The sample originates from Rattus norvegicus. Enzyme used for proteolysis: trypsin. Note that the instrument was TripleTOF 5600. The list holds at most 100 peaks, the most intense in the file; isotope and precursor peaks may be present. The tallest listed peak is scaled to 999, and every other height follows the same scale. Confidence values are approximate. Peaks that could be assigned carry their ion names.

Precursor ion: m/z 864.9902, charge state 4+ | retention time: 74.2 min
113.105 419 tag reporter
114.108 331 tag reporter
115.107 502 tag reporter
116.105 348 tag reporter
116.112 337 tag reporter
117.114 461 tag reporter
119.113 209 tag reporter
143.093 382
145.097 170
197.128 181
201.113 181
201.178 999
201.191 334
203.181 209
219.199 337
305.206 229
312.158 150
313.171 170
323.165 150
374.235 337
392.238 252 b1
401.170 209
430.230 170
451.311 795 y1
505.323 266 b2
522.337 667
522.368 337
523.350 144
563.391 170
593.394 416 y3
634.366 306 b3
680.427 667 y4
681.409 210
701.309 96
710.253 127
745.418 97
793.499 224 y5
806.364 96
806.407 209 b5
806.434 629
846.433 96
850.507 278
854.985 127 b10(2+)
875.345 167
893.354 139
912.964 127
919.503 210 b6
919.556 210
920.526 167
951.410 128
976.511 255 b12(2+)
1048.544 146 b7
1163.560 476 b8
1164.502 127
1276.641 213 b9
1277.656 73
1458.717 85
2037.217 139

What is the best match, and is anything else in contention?
  (+304.21)-SLEGDLEDLK(+304.21)DQIAQLEASLSAAK(+304.21) | high